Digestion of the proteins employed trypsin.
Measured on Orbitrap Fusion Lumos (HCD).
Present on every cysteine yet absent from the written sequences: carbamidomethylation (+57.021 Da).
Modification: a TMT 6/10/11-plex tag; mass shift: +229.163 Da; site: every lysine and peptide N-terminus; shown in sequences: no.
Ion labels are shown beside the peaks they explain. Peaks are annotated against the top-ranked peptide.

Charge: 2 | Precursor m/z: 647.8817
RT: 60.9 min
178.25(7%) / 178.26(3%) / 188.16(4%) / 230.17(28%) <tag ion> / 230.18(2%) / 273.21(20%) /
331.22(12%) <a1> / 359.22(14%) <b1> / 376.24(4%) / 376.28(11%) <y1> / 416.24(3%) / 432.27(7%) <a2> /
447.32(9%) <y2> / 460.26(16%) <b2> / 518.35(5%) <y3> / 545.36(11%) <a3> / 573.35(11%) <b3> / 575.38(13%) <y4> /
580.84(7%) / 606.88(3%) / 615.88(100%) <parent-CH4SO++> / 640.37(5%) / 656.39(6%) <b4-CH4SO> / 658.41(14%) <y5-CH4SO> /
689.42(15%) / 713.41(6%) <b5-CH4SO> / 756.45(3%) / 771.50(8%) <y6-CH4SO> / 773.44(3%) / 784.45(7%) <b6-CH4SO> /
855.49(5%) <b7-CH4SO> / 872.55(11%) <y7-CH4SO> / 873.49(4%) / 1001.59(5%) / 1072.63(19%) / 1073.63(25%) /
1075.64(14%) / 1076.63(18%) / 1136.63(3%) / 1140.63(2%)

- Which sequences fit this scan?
  ETLM[Oxidation]GAAK (0.99)

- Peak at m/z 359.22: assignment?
  m/z 359.22 is due to b1, that is, the first residue (E), charge 1+.